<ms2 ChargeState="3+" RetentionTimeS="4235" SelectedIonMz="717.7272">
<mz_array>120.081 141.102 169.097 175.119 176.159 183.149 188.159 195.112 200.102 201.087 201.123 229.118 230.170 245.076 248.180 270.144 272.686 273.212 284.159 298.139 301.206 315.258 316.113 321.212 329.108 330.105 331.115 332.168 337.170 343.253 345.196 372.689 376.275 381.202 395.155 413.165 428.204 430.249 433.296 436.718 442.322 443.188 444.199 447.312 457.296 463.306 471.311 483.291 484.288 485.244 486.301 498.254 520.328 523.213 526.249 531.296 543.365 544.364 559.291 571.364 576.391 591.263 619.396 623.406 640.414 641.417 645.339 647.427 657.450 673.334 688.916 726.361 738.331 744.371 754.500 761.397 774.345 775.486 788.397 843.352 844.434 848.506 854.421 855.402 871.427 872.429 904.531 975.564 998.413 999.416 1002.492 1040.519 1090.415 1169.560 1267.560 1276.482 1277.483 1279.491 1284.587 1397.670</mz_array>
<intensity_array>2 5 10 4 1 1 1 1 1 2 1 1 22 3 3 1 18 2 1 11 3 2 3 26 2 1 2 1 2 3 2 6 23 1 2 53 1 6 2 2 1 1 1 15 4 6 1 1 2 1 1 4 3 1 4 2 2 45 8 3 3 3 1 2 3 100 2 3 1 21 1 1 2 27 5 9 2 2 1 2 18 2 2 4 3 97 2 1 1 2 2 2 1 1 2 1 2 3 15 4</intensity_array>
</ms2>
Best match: [TMT6plex]-AEENAQPAEDLLPPAK[TMT6plex]
How sure: confident
Other contenders: -
Mods: a TMT 6/10/11-plex tag on the N-terminus and a TMT 6/10/11-plex tag on K16
Elemental formula: C89[13C]8H157N21[15N]2O31
Intensity explained: 82%
Backbone bonds with an ion: 14 of 15
Organism: Drosophila melanogaster
Residues the ladder does not order: P7-A8
Peak identities:
m/z 641.417: y4+
m/z 872.429: b6+
m/z 413.165: int(PAED)
m/z 544.364: y3+
m/z 744.371: b5+
m/z 321.212: y4++
m/z 376.275: y1+
m/z 230.170: whole tag
m/z 673.334: b4+
m/z 844.434: a6+
m/z 272.686: y3++
m/z 447.312: y2+
m/z 1284.587: b10+
m/z 298.139: int(PAE)
m/z 169.097: int(PA)
m/z 559.291: b3+
m/z 430.249: b2+
m/z 141.102: int(PA-CO)
m/z 754.500: y5+
m/z 526.249: int(PAEDL)
m/z 855.402: b6-NH3+
m/z 1397.670: b11+
m/z 301.206: b1+
m/z 316.113: int(AED)
m/z 245.076: int(ED)
m/z 1040.519: b8+
m/z 623.406: y4-H2O+
m/z 273.212: a1+
m/z 531.296: a3+
m/z 1267.560: b10-NH3+
m/z 645.339: a4+
m/z 854.421: b6-H2O+
m/z 201.087: int(AE)
m/z 1169.560: b9+
m/z 201.123: int(DL-CO)
m/z 195.112: int(PP)
m/z 726.361: b5-H2O+
m/z 483.291: y7-NH3++
m/z 443.188: int(ENAQ)
m/z 229.118: int(DL)
m/z 200.102: int(AQ)

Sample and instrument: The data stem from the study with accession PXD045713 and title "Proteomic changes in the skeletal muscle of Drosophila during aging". The material is from Drosophila melanogaster. Digested with trypsin. The fragmentation method was HCD, and the measurements were made on Orbitrap Fusion.